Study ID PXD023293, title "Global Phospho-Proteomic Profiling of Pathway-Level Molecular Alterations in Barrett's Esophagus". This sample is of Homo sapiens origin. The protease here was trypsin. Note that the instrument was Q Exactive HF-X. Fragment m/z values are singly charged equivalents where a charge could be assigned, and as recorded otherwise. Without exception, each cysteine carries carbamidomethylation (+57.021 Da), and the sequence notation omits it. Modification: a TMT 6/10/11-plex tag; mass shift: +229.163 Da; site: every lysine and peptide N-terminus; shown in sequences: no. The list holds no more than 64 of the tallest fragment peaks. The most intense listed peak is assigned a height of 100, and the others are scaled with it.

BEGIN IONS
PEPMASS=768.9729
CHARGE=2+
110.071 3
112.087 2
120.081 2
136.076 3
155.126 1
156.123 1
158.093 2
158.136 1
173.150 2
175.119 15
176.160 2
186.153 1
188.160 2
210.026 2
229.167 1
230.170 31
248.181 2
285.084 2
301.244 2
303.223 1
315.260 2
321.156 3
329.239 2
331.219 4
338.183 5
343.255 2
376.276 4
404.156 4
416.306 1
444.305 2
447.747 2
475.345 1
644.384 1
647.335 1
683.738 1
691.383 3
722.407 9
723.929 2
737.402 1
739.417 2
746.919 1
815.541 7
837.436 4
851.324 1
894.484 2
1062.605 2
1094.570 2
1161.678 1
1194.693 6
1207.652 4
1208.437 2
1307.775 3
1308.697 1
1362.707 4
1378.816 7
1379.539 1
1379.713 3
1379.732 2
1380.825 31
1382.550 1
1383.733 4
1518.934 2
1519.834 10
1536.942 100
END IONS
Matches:
1. IKDSCVK, probability 90%
Precursor mass error: -0.1 ppm; Backbone bonds with an ion: 5 of 6; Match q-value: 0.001; Taxon: Homo sapiens
Fragment assignments: 230.170: cleaved tag; 315.260: a1; 343.255: b1; 376.276: y1; 475.345: y2; 722.407: y4; 815.541: b3; 837.436: y5; 1062.605: b5; 1161.678: b6; 1194.693: y6; 1536.942: parent